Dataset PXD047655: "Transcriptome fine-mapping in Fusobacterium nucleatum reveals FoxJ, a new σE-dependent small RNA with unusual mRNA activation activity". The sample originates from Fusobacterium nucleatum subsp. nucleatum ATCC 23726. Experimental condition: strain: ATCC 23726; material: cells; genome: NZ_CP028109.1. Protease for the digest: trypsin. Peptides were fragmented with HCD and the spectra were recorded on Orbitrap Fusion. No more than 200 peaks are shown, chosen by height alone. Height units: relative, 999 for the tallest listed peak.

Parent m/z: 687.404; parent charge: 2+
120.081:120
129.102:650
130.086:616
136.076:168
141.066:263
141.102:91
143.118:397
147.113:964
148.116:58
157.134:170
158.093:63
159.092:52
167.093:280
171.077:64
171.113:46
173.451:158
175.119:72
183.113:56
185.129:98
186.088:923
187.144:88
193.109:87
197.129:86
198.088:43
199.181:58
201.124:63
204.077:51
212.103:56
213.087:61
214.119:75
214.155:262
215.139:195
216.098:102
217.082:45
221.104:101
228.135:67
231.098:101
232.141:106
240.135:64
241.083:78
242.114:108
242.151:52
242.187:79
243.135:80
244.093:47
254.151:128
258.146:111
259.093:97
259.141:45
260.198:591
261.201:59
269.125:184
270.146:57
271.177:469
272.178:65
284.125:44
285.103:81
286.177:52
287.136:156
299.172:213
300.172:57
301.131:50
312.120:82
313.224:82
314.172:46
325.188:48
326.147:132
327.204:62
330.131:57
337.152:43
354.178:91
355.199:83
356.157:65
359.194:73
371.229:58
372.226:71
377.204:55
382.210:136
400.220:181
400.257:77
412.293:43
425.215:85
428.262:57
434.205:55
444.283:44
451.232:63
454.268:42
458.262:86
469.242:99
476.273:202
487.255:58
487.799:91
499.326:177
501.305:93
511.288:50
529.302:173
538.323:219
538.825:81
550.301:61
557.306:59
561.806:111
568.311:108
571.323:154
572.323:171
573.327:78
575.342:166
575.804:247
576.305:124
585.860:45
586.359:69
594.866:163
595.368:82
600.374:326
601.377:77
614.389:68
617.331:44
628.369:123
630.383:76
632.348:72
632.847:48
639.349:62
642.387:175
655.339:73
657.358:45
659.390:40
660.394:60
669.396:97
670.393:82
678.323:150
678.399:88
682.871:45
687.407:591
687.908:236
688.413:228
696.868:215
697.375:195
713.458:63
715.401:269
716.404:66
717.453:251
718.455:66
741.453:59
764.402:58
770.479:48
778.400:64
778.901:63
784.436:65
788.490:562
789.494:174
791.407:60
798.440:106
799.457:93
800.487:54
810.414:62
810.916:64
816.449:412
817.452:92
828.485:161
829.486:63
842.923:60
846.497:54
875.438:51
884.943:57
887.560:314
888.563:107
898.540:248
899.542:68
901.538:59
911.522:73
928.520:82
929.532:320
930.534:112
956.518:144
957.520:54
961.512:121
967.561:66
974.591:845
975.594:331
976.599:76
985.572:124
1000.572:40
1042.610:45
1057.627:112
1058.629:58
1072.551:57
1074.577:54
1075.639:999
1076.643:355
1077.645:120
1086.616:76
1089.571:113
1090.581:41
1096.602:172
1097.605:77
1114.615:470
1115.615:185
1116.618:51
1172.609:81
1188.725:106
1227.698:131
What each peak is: 147.113 (y1+ +K) | 260.198 (y2+ +I) | 476.273 (y4+ +SE) | 575.342 (y5+ +V) | 717.453 (y6+ +K(+14.02)) | 788.490 (y7+ +A) | 887.560 (y8+ +V) | 444.283 (y8++) | 974.591 (y9+ +S) | 487.799 (y9++) | 1075.639 (y10+ +T) | 538.323 (y10++) | 1188.725 (y11+ +L) | 594.866 (y11++) | 630.383 (y12++ +A) | 186.088 (b3+ +GGA) | 299.172 (b4+ +L) | 400.220 (b5+ +T) | 487.255 (b6+ +S) | 657.358 (b8+ +VA) | 898.540 (b10+ +K(+14.02)V) | 985.572 (b11+ +S) | 1114.615 (b12+ +E) | 1227.698 (b13+ +I) | 129.102 (y1-H2O+) | 130.086 (y1-NH3+) | 242.187 (y2-H2O+) | 371.229 (y3-H2O+) | 458.262 (y4-H2O+) | 770.479 (y7-H2O+) | 1057.627 (y10-H2O+) | 585.860 (y11-H2O++) | 382.210 (b5-H2O+) | 469.242 (b6-H2O+) | 568.311 (b7-H2O+) | 639.349 (b8-H2O+) | 967.561 (b11-H2O+) | 1096.602 (b12-H2O+) | 158.093 (a3+) | 271.177 (a4+) | 372.226 (a5+) | 1086.616 (a12+) | 678.399 (parent-H2O++) | 687.407 (parent++) | 143.118 (internal-VA-CO) | 157.134 (internal-AL-CO) | 171.113 (internal-VA) | 185.129 (internal-AL) | 187.144 (internal-LT-CO) | 197.129 (internal-LT-H2O) | 214.155 (internal-AK(+14.02)) | 215.139 (internal-LT) | 217.082 (internal-SE) | 240.135 (internal-SVA-H2O) | 242.151 (internal-GAL) | 243.135 (internal-EI) | 258.146 (internal-SVA) | 286.177 (internal-ALT) | 313.224 (internal-VAK(+14.02)) | 359.194 (internal-TSVA) | 400.257 (internal-SVAK(+14.02)) | 412.293 (internal-VAK(+14.02)V) | 148.116 (y1+ isotope) | 261.201 (y2+ isotope) | 272.178 (a4+ isotope) | 538.825 (y10++ isotope) | 595.368 (y11++ isotope) | 687.908 (parent++ isotope) | 688.413 (parent++ 2nd isotope) | 718.455 (y6+ isotope) | 789.494 (y7+ isotope) | 888.563 (y8+ isotope) | 899.542 (b10+ isotope) | 975.594 (y9+ isotope) | 976.599 (y9+ 2nd isotope) | 1058.629 (y10-H2O+ isotope) | 1076.643 (y10+ isotope) | 1077.645 (y10+ 2nd isotope) | 1097.605 (b12-H2O+ isotope) | 1115.615 (b12+ isotope) | 1116.618 (b12+ 2nd isotope)
Hits:
#1 GGALTSVAK(+14.02)VSEIK (90%)
Modifications: methylation on K9
Chemical formula: C60H108N16O20
Monoisotopic mass: 1372.7926 Da
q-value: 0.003
Neutral mass: 1372.793 Da
Order not shown by the fragments: none